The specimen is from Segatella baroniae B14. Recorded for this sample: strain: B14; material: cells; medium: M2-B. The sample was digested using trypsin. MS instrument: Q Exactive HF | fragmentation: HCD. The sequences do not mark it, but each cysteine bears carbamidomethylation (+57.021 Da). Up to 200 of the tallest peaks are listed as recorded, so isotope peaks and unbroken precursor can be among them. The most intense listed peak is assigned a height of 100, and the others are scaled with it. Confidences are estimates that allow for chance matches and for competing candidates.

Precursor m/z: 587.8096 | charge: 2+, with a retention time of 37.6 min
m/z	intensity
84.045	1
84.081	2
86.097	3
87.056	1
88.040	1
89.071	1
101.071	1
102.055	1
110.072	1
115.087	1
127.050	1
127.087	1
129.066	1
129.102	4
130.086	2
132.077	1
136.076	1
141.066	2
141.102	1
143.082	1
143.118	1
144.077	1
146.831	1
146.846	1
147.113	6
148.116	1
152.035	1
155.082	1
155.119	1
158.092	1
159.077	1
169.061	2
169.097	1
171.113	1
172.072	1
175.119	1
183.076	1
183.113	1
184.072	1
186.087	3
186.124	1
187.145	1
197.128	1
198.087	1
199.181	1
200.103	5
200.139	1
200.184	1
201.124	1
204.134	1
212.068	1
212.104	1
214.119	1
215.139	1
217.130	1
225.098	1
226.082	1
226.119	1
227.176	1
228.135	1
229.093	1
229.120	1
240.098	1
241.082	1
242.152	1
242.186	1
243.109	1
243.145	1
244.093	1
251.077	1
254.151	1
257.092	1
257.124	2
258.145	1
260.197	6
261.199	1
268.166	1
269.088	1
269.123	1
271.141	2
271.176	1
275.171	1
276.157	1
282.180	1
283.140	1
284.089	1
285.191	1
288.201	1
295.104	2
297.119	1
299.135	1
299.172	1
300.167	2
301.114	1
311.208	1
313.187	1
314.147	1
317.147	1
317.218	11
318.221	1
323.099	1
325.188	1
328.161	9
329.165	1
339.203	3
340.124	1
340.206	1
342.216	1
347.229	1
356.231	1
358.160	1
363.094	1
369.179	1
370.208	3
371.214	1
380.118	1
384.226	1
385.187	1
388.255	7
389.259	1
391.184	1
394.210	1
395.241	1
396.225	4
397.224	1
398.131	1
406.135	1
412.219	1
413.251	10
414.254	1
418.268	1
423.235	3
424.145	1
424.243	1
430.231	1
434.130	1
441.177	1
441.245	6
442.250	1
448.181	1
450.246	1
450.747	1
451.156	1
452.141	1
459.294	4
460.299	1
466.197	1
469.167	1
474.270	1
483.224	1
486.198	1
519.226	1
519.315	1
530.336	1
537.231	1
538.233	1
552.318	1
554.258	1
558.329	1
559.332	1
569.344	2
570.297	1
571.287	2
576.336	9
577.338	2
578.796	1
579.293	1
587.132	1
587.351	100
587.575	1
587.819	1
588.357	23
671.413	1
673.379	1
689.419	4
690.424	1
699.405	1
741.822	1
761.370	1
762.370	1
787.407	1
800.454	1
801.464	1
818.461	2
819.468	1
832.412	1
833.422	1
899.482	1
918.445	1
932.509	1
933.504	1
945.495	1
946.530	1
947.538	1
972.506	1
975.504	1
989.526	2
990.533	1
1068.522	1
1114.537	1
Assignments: imm. E-18 at 84.05 | imm. K-17 at 84.08 | imm. L/I at 86.10 | imm. N at 87.06 | imm. E at 102.06 | y1-18 at 129.10 | y1-17 at 130.09 | y1 at 147.11 | y1 iso1 at 148.12 | a2 at 158.09 | b2-17 at 169.06 | b2 at 186.09 | b3-18 at 225.10 | b3-17 at 226.08 | y2-18 at 242.19 | b3 at 243.11 | y2 at 260.20 | y2 iso1 at 261.20 | int GNE at 301.11 | int GTAS at 317.15 | b4-17 at 340.12 | y3 at 347.23 | y4 at 418.27 | b5-17 at 469.17 | b5 at 486.20 | y5 at 519.32 | y6-18 at 558.33 | y6-18 iso1 at 559.33 | y6 at 576.34 | y6 iso1 at 577.34 | precursor-18^2 at 578.80 | precursor-18^2 iso1 at 579.29 | y7-18 at 671.41 | y7 at 689.42 | y7 iso1 at 690.42 | y8-18 at 800.45 | y8-18 iso1 at 801.46 | y8 at 818.46 | y8 iso1 at 819.47 | y9 at 932.51 | y9 iso1 at 933.50 | y10-17 at 972.51 | y10 at 989.53 | y10 iso1 at 990.53
Candidates, best first:
1. ANGNEIGTASIK 0.99
Calculated monoisotopic mass: 1173.5990 Da | Intensity explained: 20% | Cleavages seen: 10 of 11 | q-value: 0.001 | Protein: Putative lipoprotein (PBR_1964, D8DWD4) | Termini: one end was not made by the enzyme